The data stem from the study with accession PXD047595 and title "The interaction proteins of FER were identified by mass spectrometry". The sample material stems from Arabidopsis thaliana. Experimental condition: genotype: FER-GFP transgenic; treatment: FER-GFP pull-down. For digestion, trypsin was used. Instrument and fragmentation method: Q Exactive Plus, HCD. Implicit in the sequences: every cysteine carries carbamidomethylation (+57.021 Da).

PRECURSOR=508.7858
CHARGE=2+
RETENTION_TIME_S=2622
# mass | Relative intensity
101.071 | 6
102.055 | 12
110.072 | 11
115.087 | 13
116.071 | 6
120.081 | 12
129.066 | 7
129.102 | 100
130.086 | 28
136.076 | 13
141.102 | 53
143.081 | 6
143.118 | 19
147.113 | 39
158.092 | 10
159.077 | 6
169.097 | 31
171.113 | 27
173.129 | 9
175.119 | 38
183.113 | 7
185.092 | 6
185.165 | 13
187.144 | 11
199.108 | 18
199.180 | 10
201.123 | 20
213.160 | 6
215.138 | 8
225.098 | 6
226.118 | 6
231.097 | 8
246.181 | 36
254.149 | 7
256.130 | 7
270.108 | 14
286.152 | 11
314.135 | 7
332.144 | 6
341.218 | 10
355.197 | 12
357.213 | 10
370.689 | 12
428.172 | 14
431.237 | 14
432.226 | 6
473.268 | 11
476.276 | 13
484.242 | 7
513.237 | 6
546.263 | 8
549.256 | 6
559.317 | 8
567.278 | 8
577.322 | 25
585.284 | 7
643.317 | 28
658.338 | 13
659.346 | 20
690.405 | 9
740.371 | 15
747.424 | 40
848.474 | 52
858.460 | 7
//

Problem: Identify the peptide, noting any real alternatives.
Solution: APTGLTTEVK, very high, 99%

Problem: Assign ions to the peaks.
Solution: 147.113 (y1 +K), 246.181 (y2 +V), 476.276 (y4 +TE), 577.322 (y5 +T), 690.405 (y6 +L), 747.424 (y7 +G), 848.474 (y8 +T), 473.268 (y9++ +P), 169.097 (b2 +AP), 129.102 (y1-H2O), 130.086 (y1-NH3), 357.213 (y3-H2O), 559.317 (y5-H2O), 141.102 (a2), 256.130 (int PTG), 314.135 (int TTE-H2O), 332.144 (int TTE), 102.055 (imm(E))

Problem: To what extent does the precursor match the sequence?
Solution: The deviation from the calculated m/z of 508.7848 is +2.0 ppm.

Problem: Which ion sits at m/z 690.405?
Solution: The ion at m/z 690.405 is y6, corresponding to the last 6 residues (LTTEVK), charge 1+.